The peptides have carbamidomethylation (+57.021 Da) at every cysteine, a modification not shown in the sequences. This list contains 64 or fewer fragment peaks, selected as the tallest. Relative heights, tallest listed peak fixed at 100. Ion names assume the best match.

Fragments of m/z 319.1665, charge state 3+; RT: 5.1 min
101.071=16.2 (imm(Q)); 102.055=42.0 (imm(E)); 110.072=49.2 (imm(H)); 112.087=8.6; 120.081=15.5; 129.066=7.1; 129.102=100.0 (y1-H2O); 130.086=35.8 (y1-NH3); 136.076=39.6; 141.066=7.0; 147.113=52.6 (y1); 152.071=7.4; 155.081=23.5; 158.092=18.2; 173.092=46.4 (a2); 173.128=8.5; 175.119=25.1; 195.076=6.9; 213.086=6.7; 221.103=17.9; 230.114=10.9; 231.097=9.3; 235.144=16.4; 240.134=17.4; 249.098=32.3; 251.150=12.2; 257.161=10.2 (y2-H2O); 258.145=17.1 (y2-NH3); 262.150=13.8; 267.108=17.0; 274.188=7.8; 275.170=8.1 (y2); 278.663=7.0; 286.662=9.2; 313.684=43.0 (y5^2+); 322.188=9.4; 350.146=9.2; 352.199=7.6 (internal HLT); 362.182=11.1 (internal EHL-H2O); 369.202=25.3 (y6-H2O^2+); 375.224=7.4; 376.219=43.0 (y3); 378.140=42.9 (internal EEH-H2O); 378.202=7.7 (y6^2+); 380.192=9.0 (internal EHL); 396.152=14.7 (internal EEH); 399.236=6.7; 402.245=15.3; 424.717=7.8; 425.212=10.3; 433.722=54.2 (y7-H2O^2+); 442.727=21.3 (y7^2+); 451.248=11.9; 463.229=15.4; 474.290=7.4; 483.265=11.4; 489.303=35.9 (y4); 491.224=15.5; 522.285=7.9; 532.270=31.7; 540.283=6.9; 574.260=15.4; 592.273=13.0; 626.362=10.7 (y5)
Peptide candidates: {"AEEHLTQK": "99%"}
Modifications: none
Elemental formula: C40H66N12O15
Matched intensity: 56%
Backbone bonds with an ion: 7 of 7
Protein: Endoplasmic reticulum vesicle transporter C-terminal domain-containing protein (AXG93_3137s1140, A0A176W3S6)
Position in protein: 17-24
Observed mass: 954.478 Da
Order taken from the database: none

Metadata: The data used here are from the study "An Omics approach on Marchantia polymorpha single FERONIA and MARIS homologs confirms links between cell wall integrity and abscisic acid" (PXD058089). The sample was sourced from Marchantia polymorpha. Sample conditions: run type: fraction series; material: thallus with rhizoids; pooled conditions: Tak-1, Tak-2, Mpfer-1, Mpmri-1; extract: strong cation exchange fractionation; fraction: SCX fraction 7. Digestion was done with trypsin. Precursors were fragmented using HCD; instrument: Q Exactive Plus.